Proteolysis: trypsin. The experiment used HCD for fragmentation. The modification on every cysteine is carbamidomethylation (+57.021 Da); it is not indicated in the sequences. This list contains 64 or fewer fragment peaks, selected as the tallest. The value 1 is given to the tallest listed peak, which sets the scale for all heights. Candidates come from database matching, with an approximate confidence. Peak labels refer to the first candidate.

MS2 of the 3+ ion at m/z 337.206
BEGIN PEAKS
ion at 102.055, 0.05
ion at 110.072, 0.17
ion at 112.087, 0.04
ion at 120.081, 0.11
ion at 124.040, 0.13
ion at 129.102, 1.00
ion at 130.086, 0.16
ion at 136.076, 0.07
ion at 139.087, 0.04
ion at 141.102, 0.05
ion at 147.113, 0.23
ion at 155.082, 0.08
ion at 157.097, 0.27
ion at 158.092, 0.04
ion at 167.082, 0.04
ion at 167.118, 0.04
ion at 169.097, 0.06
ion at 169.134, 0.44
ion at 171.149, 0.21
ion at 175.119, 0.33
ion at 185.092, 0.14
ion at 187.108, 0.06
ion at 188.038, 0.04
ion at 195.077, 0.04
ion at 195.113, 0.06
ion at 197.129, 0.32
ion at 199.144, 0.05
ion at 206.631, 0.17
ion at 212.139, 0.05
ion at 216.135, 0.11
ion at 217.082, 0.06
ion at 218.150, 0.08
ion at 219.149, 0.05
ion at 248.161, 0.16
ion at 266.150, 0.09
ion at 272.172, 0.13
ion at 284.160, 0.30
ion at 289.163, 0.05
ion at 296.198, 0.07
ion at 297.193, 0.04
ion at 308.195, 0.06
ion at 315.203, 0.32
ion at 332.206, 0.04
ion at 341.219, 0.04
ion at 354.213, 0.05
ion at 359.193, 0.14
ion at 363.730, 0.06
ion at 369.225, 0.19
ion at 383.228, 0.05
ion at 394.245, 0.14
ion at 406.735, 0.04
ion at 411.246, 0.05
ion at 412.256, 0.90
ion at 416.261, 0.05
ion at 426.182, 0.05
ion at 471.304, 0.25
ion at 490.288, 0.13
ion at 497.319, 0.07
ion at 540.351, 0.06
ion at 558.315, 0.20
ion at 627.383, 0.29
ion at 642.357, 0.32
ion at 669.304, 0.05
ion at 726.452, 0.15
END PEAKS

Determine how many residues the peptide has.
Residue count: 10.

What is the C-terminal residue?
K, lysine.

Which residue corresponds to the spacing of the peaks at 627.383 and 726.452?
The residue mass of valine (V) is 99.068, which matches the gap of 99.069.

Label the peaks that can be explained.
129.102 y1-H2O; 130.086 y1-NH3; 147.113 y1; 157.097 a2; 167.082 b2-H2O; 185.092 b2; 206.631 y4 2+; 218.150 y2; 266.150 b3-H2O; 284.160 b3; 296.198 internal PVV; 297.193 y3-H2O; 308.195 y9 3+; 315.203 y3; 363.730 y7 2+; 383.228 b4; 394.245 y4-H2O; 412.256 y4; 540.351 y5; 627.383 y6; 726.452 y7

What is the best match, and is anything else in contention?
SPVVSKPPAK
Confidence: almost certain, 99%